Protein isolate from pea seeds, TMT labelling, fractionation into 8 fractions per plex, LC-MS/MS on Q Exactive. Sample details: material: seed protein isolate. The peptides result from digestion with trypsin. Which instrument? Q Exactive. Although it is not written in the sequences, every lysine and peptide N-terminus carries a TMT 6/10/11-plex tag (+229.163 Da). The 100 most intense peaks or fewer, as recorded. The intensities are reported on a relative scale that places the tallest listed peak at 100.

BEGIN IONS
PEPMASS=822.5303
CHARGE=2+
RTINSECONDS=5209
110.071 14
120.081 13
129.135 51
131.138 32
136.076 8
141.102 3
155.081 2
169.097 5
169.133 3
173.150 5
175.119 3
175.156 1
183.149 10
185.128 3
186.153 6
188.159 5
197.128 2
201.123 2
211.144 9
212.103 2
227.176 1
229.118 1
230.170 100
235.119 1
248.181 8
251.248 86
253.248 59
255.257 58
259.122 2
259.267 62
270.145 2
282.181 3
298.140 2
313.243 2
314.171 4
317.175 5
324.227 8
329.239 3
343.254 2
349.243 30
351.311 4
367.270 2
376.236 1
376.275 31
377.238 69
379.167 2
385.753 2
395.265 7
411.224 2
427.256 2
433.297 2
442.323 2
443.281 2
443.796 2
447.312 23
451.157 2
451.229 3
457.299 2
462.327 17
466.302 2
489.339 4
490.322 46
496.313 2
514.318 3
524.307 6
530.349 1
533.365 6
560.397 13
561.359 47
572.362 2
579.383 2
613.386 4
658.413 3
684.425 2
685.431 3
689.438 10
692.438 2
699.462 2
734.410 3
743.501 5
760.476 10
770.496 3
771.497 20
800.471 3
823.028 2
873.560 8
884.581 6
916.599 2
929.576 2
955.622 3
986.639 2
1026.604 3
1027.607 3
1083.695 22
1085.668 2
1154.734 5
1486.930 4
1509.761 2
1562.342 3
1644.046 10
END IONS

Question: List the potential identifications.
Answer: FIAPILAEIAK (prob. 99%)

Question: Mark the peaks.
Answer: [(230.17, "tag ion"), (377.24, "b1"), (129.14, "reporter"), (561.36, "b3"), (490.32, "b2"), (131.14, "reporter"), (376.28, "y1"), (349.24, "a1"), (447.31, "y2"), (1083.70, "y8"), (771.50, "b5"), (462.33, "a2"), (560.40, "y3"), (120.08, "imm F"), (689.44, "y4"), (1644.05, "precursor"), (760.48, "y5"), (873.56, "y6"), (324.23, "internal PIL"), (395.27, "internal IAPI"), (884.58, "b6"), (533.37, "a3"), (524.31, "internal PILAE"), (1154.73, "y9"), (743.50, "a5"), (314.17, "internal LAE"), (658.41, "b4"), (955.62, "b7"), (282.18, "internal IAP"), (986.64, "y7"), (427.26, "internal ILAE")]

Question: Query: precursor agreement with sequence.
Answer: m/z (calc) = 822.5287; error = +2.0 ppm.